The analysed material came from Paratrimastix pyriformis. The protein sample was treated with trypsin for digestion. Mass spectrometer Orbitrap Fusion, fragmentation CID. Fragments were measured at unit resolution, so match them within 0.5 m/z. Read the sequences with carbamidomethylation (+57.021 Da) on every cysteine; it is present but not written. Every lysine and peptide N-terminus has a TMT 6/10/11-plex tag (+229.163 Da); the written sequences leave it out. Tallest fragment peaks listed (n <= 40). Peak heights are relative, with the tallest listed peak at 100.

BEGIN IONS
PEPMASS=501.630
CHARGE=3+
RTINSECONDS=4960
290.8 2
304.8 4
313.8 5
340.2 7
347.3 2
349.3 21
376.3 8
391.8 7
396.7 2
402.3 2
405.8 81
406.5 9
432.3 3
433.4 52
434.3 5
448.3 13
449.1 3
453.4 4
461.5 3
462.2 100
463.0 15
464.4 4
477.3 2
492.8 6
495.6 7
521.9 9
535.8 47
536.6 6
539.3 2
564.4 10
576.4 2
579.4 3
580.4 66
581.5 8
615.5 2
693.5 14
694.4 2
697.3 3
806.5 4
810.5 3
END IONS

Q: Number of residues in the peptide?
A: A total of 10 residues.

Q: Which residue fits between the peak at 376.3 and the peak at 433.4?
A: The gap equals 57.1 and corresponds to glycine (G), which has a residue mass of 57.0.

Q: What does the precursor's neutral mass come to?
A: Mass (neutral) 1501.868 Da, computed as (m/z − 1.00728) × 3.

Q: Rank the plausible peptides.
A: GDHSALLFGK
Match probability: 99%

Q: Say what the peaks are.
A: {"347.3": "y4^2", "349.3": "b5^2", "376.3": "y1", "402.3": "b2", "405.8": "b6^2", "406.5": "y9^3", "433.4": "y2", "434.3": "y2+i", "462.2": "b7^2", "535.8": "b8^2", "539.3": "b3", "564.4": "b9^2", "580.4": "y3", "581.5": "y3+i", "693.5": "y4", "694.4": "y4+i", "697.3": "b5", "806.5": "y5", "810.5": "b6"}

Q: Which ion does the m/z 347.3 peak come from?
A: Ion: y4^2. m/z: 347.3. Corresponds to the last 4 residues (LFGK), charge 2+.

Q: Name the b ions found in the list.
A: b2, b3, b5, b6, b7, b8 and b9.